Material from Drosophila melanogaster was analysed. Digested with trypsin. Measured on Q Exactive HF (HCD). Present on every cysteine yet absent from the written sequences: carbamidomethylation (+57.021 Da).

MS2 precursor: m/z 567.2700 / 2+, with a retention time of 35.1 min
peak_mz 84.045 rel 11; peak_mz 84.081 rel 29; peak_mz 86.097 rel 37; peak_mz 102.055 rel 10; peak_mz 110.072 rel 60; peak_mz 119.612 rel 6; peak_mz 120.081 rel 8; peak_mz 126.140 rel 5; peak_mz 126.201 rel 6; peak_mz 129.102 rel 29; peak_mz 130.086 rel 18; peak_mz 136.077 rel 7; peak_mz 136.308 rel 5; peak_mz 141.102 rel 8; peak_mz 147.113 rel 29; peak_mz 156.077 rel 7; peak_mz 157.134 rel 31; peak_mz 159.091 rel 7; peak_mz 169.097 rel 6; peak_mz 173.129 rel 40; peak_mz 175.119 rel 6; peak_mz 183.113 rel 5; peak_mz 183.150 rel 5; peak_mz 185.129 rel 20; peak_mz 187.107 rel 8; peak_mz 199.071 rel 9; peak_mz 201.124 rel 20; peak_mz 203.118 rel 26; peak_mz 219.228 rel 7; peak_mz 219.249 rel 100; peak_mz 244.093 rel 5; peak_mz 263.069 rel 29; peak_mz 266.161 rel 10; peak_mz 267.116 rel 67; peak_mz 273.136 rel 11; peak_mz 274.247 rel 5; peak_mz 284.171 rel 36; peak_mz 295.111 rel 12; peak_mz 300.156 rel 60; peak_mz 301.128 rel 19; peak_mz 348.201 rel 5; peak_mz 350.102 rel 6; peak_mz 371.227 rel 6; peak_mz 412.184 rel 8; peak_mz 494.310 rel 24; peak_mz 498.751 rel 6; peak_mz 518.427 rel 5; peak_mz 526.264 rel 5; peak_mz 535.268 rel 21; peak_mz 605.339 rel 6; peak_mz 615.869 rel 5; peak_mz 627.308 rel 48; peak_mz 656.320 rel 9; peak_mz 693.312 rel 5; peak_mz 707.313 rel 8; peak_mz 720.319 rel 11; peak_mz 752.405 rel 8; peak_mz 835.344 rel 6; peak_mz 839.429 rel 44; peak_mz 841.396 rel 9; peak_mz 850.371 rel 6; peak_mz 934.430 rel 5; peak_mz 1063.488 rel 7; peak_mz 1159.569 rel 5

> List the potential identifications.
  M(+15.99)FSEEPIHK (confidence 0.99)

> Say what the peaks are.
84.045,immonium E-18
84.081,immonium K-17
86.097,immonium L/I
102.055,immonium E
110.072,immonium H
120.081,immonium F
129.102,y1-18
130.086,y1-17
147.113,y1
266.161,y2-18
267.116,a2
284.171,y2
295.111,b2
348.201,internal PIH
494.310,y4
535.268,p-64(2+)
605.339,y5-18
752.405,y6
839.429,y7
850.371,b7